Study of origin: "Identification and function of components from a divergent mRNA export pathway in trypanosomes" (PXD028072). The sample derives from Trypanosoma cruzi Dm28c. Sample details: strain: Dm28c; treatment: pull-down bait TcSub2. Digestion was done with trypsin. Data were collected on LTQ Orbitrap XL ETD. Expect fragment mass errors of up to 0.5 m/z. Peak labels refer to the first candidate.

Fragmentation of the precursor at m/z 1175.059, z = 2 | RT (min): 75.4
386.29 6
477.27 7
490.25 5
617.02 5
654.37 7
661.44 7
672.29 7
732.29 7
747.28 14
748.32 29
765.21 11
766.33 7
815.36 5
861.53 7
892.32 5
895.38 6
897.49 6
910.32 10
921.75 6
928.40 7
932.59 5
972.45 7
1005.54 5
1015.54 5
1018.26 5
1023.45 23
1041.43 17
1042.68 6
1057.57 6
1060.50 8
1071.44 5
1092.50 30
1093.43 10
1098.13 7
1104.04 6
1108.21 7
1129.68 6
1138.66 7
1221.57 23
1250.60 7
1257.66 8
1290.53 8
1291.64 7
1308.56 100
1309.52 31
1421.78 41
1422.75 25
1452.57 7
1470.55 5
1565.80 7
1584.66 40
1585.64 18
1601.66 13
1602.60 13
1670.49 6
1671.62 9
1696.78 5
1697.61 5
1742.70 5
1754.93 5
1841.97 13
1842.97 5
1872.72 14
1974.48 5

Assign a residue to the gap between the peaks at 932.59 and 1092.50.
The gap equals 159.91 and corresponds to cysteine (C) with carbamidomethylation, which has a residue mass of 160.03.

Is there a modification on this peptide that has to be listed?
Yes (carbamidomethylation on C13).

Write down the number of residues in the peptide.
Length: 22 residues.

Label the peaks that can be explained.
ion	m/z
y4	477.27
b5-18	490.25
y6	661.44
b8-18	747.28
y7	748.32
b8	765.21
b8 13C	766.33
y8	861.53
b9-18	910.32
b9	928.40
y9	932.59
b10-18	1023.45
b10	1041.43
y10	1092.50
y10 13C	1093.43
y11	1221.57
b12	1257.66
y12-18	1290.53
y12	1308.56
y12 13C	1309.52
y13	1421.78
y13 13C	1422.75
b14-18	1470.55
y14	1584.66
y14 13C	1585.64
b15	1601.66
b15 13C	1602.60
b17-17	1742.70
y16	1754.93
y17	1841.97
y17 13C	1842.97
b18	1872.72

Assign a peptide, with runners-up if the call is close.
- DGYTASGLYISEC(+57.02)ALSALQMAK 99%